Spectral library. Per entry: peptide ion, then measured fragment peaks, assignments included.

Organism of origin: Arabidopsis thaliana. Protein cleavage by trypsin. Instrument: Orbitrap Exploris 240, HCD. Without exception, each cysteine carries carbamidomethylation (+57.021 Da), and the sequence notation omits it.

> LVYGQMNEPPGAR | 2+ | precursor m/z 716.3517
• 120.08 → 95
• 129.10 → 28
• 130.07 → 20
• 131.12 → 17
• 136.08 → 51 <Y immonium>
• 143.12 → 14
• 147.11 → 15
• 171.11 → 29
• 172.11 → 21
• 175.12 → 27 <y1>
• 185.17 → 60 <a2>
• 187.14 → 46
• 200.14 → 13
• 201.14 → 16
• 202.08 → 12
• 213.16 → 28 <b2>
• 221.13 → 12
• 226.59 → 18
• 230.11 → 15
• 231.11 → 24
• 232.11 → 18
• 232.14 → 13
• 242.15 → 13
• 272.17 → 13
• 284.20 → 12
• 285.16 → 18
• 286.15 → 51 <y3-NH3>
• 287.15 → 67
• 288.15 → 38
• 288.20 → 13
• 357.18 → 12
• 497.28 → 69 <y5>
• 601.35 → 13
• 647.36 → 17
• 666.32 → 14
• 667.31 → 23
• 709.33 → 13
• 740.37 → 28 <y7>
• 742.39 → 20
• 779.34 → 15
• 795.38 → 18
• 796.37 → 21
• 797.37 → 27
• 798.36 → 20
• 871.41 → 24 <y8>
• 895.48 → 20
• 942.44 → 17
• 943.43 → 41
• 944.43 → 52
• 1012.45 → 13
• 1013.45 → 23
• 1014.45 → 25
• 1029.47 → 18
• 1030.47 → 49
• 1031.47 → 91
• 1032.46 → 100
• 1040.55 → 12
• 1056.49 → 30 <y10>
• 1144.55 → 15
• 1145.55 → 20
• 1146.53 → 12
• 1219.56 → 29 <y11>
• 1252.71 → 40
• 1317.61 → 19
Confidence: fairly confident, 90%